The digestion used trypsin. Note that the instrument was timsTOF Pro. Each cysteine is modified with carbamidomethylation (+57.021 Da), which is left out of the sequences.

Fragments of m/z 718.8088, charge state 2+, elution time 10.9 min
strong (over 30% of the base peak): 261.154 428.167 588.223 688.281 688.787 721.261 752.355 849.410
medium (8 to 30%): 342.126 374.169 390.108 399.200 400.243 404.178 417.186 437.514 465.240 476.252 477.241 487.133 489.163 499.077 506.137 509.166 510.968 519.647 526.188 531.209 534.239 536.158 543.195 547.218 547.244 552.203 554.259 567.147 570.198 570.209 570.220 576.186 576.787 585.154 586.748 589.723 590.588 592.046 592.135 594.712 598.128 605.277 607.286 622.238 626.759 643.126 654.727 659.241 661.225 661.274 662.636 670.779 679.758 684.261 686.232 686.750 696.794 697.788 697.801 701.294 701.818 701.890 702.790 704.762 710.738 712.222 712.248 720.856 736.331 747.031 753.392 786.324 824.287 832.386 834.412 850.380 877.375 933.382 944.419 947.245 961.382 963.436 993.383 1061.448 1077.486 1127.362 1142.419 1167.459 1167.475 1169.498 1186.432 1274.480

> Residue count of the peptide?
The peptide has 12 residues.

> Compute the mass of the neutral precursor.
Subtract 1.00728 from the m/z and multiply the result by 2: 1435.603 Da.

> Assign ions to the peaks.
261.154 -> y2 +NK, 476.252 -> y4 +SQ, 605.277 -> y5 +E, 752.355 -> y6 +F, 849.410 -> y7 +P, 963.436 -> y8 +N, 1077.486 -> y9 +N, 588.223 -> b5, 961.382 -> b8 +PFE, 832.386 -> y7-NH3, 342.126 -> b3-H2O, 570.220 -> b5-H2O

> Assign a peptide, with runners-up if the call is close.
ETENNPFESQNK
Est. probability: 99%

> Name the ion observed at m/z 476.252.
At m/z 476.252: y4, corresponding to the last 4 residues (SQNK), charge 1+.

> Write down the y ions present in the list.
y2, y4, y5, y6, y7, y8 and y9.

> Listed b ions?
b5 and b8.

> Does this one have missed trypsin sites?
No missed sites.